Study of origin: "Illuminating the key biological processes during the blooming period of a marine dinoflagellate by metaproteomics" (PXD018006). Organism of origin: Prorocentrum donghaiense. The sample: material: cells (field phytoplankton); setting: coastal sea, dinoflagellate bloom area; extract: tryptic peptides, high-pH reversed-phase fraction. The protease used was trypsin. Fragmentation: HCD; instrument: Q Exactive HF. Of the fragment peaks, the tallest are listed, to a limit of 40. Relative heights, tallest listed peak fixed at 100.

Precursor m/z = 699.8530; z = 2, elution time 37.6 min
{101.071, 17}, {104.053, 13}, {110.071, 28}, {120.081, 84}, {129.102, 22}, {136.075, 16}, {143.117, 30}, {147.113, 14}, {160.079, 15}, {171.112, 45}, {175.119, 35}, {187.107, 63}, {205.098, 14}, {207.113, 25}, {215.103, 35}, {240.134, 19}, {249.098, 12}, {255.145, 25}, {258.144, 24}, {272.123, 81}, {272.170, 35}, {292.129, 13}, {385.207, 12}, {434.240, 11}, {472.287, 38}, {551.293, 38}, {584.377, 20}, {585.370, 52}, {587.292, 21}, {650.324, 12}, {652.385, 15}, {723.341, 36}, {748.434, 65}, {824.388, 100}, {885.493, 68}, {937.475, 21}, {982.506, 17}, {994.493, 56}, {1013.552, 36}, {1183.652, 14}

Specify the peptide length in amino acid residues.
The peptide is 13 residues long.

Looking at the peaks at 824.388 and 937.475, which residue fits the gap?
Observed 113.087, residue mass 113.084, matched to leucine or isoleucine (L/I).

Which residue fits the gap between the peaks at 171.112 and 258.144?
The spacing comes out at 87.032. That corresponds to serine (S), residue mass 87.032.

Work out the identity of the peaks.
m/z 101.07: immonium Q
m/z 120.08: immonium F
m/z 143.12: a2
m/z 171.11: b2
m/z 175.12: y1
m/z 240.13: b3-H2O
m/z 258.14: b3
m/z 292.13: int(GSF)
m/z 551.29: y4
m/z 723.34: y6
m/z 824.39: y7
m/z 937.48: y8
m/z 994.49: y9

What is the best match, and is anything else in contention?
LGSFGITGDFQTR
Certainty: very high
Could also be: nothing close

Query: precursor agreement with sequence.
The expected m/z is 699.8542, making the error -1.8 ppm.

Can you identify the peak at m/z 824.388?
The annotation at m/z 824.388 is y7, which stands for the last 7 residues (TGDFQTR), charge 1+.

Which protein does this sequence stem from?
ABC transporter domain-containing protein (PCOR1329_LOCUS23329, A0ABN9RUZ8, Prorocentrum cordatum), residues 459 to 471.

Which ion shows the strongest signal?
At m/z 824.388 the ion is y7, which denotes the last 7 residues (TGDFQTR), charge 1+.